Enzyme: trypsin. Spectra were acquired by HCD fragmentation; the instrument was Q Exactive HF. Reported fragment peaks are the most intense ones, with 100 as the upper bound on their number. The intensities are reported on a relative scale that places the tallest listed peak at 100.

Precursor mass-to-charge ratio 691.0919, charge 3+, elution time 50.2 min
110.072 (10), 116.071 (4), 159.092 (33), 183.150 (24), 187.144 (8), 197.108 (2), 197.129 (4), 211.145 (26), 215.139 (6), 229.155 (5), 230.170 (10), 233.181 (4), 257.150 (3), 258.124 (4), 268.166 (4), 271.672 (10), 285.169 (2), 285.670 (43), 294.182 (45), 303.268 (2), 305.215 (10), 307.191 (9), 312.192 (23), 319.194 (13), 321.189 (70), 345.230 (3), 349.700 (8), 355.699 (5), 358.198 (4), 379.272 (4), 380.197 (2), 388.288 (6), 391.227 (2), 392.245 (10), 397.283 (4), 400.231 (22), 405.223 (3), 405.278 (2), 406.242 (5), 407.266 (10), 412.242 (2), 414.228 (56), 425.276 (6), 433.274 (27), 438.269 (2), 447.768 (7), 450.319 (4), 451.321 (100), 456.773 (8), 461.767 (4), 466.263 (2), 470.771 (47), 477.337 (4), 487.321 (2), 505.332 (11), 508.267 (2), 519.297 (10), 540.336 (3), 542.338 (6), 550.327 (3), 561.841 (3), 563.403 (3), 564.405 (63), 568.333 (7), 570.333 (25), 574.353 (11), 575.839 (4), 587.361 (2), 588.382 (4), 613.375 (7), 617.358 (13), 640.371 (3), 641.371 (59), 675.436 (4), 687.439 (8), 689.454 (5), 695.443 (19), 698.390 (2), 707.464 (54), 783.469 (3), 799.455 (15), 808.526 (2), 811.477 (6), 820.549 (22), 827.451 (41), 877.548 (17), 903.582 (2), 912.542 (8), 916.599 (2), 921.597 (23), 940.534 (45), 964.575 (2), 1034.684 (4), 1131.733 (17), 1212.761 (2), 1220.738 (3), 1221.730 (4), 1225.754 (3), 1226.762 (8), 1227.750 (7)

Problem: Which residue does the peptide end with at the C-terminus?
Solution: Lysine (K)

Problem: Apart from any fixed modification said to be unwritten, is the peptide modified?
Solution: Yes - a TMTpro tag on the N-terminus, methylation on E10 and a TMTpro tag on K12.

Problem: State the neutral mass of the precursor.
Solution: The calculation (m/z − 1.00728) × 3 returns 2070.254 Da.

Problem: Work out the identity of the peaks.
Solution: 451.321 is y1+ +K(tmtpro); 564.405 is y2+ +I; 707.464 is y3+ +E(me); 820.549 is y4+ +I; 921.597 is y5+ +T; 1034.684 is y6+ +L; 1131.733 is y7+ +P; 433.274 is b1+ +(tmtpro)-Q; 570.333 is b2+ +H; 285.670 is b2++; 641.371 is b3+ +A; 321.189 is b3++; 827.451 is b4+ +W; 414.228 is b4++; 940.534 is b5+ +L; 470.771 is b5++; 519.297 is b6++ +P; 575.839 is b7++ +L; 689.454 is y3-H2O+; 345.230 is y3-H2O++; 903.582 is y5-H2O+; 405.223 is b4-H2O++; 461.767 is b5-H2O++; 617.358 is b8-H2O++; 405.278 is a1+; 542.338 is a2+; 613.375 is a3+; 799.455 is a4+; 912.542 is a5+; 183.150 is int. LP-CO; 187.144 is int. LT-CO; 197.129 is int. LT-H2O; 211.145 is int. LP; 215.139 is int. LT; 229.155 is int. IE(me)-CO; 257.150 is int. IE(me); 258.124 is int. AW; 294.182 is int. PLT-H2O; 312.192 is int. PLT; 358.198 is int. TIE(me); 425.276 is int. LPLT; 508.267 is int. HAWL; 568.333 is int. PLTIE(me); 110.072 is imm H; 159.092 is imm W; 305.215 is cleaved tag

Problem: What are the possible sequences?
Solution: {"(tmtpro)-QHAWLPLTIE(me)IK(tmtpro)": 0.90}

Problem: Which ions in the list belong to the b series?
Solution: b1, b2, b3, b4, b5, b6 and b7.

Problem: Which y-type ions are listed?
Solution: y1, y2, y3, y4, y5, y6 and y7.

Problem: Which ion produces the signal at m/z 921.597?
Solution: Peak m/z 921.597 -> y5+: the last 5 residues (TIEIK), charge 1+.